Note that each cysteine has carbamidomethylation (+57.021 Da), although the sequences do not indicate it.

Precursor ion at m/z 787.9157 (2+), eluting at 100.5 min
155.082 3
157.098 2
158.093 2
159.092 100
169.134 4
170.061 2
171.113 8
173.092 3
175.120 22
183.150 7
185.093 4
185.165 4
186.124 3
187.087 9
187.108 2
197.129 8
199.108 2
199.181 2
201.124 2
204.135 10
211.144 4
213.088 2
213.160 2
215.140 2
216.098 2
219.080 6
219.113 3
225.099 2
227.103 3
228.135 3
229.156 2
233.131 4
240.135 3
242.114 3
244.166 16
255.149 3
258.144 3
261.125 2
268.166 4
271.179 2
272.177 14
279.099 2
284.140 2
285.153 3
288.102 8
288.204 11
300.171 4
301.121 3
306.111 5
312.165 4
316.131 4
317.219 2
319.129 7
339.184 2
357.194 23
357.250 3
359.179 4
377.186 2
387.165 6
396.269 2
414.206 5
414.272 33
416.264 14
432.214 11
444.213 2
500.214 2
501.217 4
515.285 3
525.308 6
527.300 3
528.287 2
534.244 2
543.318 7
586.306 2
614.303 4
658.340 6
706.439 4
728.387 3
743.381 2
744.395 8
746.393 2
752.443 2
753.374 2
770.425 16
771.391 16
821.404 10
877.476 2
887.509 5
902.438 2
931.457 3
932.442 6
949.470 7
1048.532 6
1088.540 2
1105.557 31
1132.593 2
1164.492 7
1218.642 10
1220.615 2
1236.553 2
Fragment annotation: 157.098 = internal GV | 159.092 = imm. W | 171.113 = b2 | 183.150 = internal PL-CO | 186.124 = y2-H2O | 187.108 = y2-NH3 | 199.108 = internal EP-CO | 204.135 = y2 | 211.144 = internal PL | 227.103 = internal EP | 228.135 = internal VQ | 268.166 = internal PLG | 272.177 = internal LW-CO | 279.099 = internal YD | 300.171 = internal LW | 317.219 = y3 | 339.184 = b3-H2O | 357.194 = b3 | 414.272 = y4 | 525.308 = y5-H2O | 527.300 = b5 | 543.318 = y5 | 658.340 = y6 | 821.404 = y7 | 931.457 = y8-H2O | 932.442 = y8-NH3 | 949.470 = y8 | 1048.532 = y9 | 1088.540 = y10-NH3 | 1105.557 = y10 | 1218.642 = y11
Peptide matches:
#1 GLWIGVQYDEPLGK, probability 99%
PTMs: none | Monoisotopic mass: 1573.8140 Da | Bond coverage: 11 of 13 | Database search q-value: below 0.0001 | Protein: CAP-Gly domain-containing protein (A0A8R1WJW1) | Protein positions: 192-205 | Precursor neutral mass: 1573.817 Da | Order not shown by the fragments: G1-L2, G13-K14

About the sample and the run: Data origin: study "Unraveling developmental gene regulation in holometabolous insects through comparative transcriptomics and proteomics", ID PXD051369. Organism: Bombyx mori. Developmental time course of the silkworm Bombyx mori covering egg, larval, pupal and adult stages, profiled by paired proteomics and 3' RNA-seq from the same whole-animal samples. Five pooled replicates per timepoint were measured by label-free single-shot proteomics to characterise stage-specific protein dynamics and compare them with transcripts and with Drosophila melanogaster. Experimental condition: material: whole animal; time: pupa, day 3 post-pupation; stage: pupa. Digestion protease: trypsin. Acquisition: HCD on Orbitrap Exploris 480.